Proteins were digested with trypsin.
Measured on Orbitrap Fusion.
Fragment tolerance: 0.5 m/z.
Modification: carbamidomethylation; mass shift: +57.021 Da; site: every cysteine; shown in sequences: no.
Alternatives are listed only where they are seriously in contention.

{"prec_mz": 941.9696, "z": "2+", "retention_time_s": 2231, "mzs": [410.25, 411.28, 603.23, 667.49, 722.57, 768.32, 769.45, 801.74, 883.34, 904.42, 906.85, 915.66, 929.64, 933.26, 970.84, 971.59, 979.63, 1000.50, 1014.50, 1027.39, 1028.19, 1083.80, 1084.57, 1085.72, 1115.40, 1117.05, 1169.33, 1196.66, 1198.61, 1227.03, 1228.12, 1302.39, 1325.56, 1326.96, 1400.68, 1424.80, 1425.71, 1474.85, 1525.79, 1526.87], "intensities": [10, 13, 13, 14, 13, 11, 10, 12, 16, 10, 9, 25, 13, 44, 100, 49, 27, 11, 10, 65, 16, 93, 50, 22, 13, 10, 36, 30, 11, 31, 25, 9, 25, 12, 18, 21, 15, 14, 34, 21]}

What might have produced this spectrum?
FPITVELDSLTEEDFK
Chance of being right: 0.99

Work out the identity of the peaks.
m/z 1083.80: y9
m/z 933.26: precursor-H2O(2+)
m/z 1525.79: y13
m/z 1196.66: y10
m/z 1325.56: y11
m/z 915.66: b8
m/z 1526.87: y13 isotope
m/z 1424.80: y12
m/z 1425.71: y12 isotope
m/z 667.49: y5
m/z 1474.85: b13
m/z 768.32: y6
m/z 1198.61: b11-H2O

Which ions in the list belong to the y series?
y5, y6, y9, y10, y11, y12 and y13.

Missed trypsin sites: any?
No missed cleavages.

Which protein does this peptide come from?
ATP-dependent protease ATP-binding subunit HslU (B2M23_19130, A0AAC9QXB7), residues 356 to 371; it is shared, with other genes numbering 2.